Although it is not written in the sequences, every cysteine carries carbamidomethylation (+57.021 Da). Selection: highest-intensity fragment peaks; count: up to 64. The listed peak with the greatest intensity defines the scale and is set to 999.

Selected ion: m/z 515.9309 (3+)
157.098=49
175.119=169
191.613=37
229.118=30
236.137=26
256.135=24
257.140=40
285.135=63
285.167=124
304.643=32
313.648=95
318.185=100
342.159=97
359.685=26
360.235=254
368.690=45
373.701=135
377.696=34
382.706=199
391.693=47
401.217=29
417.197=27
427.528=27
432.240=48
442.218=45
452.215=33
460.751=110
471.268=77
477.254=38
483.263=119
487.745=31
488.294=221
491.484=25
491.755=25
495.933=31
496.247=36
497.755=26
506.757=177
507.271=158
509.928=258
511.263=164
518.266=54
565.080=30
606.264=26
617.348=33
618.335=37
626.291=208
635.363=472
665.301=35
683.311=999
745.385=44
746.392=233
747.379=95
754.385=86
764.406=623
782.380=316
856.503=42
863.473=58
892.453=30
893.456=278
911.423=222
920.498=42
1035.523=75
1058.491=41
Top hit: RGAPEDGVEFQGKR
Reliability: firm, 99%
Close rivals: none close
Mods: none
Theoretical neutral mass: 1544.7696 Da
Precursor mass error: +0.9 ppm
Bonds covered: 10 of 13
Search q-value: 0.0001
Protein match: G protein gamma domain-containing protein (TGME49_252880, S8FDT0)
Protein positions: 161-174
Taxon: Toxoplasma gondii
Identified fragments:
int GV	157.098
y1	175.119
b4^2+	191.613
int VE	229.118
y4-NH3^2+	236.137
b5^2+	256.135
b3	285.167
b6-H2O^2+	304.643
b6^2+	313.648
y5^2+	318.185
b7^2+	342.159
y3	360.235
y6-H2O^2+	373.701
y6^2+	382.706
b8^2+	391.693
y7^2+	432.240
y8^2+	460.751
y4-NH3	471.268
y4	488.294
prec-H2O^3+	509.928
b5	511.263
y9^2+	518.266
y5-NH3	618.335
b6	626.291
y5	635.363
b7-H2O	665.301
b7	683.311
y6-H2O	746.392
y6-NH3	747.379
a8	754.385
y6	764.406
b8	782.380
y7	863.473
b9	911.423
y8	920.498
y9	1035.523
b10	1058.491

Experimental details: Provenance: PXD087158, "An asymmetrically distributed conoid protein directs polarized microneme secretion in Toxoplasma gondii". The specimen is from Toxoplasma gondii ME49. Conditions of this sample: extract: streptavidin enrichment of biotinylated proteins, in-gel tryptic digest. Digestion: trypsin.